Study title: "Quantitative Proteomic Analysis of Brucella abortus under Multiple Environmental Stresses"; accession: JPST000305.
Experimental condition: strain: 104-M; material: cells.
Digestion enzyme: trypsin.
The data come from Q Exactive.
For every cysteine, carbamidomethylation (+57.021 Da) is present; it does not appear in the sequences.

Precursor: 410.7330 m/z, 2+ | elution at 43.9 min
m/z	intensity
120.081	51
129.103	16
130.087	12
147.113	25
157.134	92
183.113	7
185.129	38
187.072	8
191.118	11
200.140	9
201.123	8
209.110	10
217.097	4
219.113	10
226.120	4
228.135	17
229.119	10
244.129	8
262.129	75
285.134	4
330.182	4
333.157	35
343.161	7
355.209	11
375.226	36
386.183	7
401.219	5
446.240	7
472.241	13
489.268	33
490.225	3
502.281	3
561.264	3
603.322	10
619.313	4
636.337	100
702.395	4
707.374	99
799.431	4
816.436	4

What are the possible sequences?
LAFNLDK
Confidence in the match: 0.99
Not ruled out: none

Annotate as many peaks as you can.
m/z 147.113: y(1)+
m/z 375.226: y(3)+
m/z 489.268: y(4)+
m/z 636.337: y(5)+
m/z 707.374: y(6)+
m/z 185.129: b(2)+
m/z 446.240: b(4)+
m/z 129.103: y(1)-H2O+
m/z 130.087: y(1)-NH3+
m/z 244.129: y(2)-H2O+
m/z 472.241: y(4)-NH3+
m/z 619.313: y(5)-NH3+
m/z 157.134: a(2)+
m/z 191.118: int. AF-CO
m/z 200.140: int. NL-CO
m/z 219.113: int. AF
m/z 228.135: int. NL
m/z 333.157: int. AFN
m/z 343.161: int. NLD
m/z 120.081: F immonium
Probable second peptide in the scan: LDALNVTFHAK, 3+, precursor 410.23. Ions: b(2)+ 229.119, y(3)+ 355.209, y(4)+ 502.281, y(6)+ 702.395, y(7)+ 816.436